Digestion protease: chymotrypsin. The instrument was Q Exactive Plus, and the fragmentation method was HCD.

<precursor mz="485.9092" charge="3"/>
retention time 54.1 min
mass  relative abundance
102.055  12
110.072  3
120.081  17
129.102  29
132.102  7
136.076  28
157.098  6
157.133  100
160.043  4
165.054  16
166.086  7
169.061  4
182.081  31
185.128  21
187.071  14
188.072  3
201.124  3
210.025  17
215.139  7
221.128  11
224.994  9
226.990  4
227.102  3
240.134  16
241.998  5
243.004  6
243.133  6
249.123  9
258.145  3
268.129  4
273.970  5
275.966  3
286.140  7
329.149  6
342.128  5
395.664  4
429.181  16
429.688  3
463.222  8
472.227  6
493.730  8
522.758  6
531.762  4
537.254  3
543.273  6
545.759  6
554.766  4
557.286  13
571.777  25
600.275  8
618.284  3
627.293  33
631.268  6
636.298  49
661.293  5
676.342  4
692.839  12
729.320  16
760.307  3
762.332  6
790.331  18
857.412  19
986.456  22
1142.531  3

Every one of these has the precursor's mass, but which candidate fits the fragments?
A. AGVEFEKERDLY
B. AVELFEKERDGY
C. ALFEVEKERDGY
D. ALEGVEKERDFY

D, which is ALEGVEKERDFY. Number of matched b and y ions: 2 for A, 2 for B, 4 for C and 11 for D.

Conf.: 0.99
Fragment annotation: 157.133 = a2, 636.298 = y10 2+, 627.293 = y10-H2O 2+, 182.081 = y1, 129.102 = int. GV-CO, 136.076 = imm. Y, 571.777 = y9 2+, 986.456 = y7, 185.128 = b2, 857.412 = y6, 120.081 = imm. F, 240.134 = int. EK-H2O, 729.320 = y5, 187.071 = int. EG, 102.055 = imm. E, 692.839 = y11 2+, 493.730 = y7 2+, 600.275 = y4, 286.140 = int. EGV, 215.139 = int. LE-CO, 157.098 = int. GV, 329.149 = y2, 243.133 = int. LE, 169.061 = int. EG-H2O, 268.129 = int. EGV-H2O, 188.072 = int. EG iso1, 258.145 = int. EK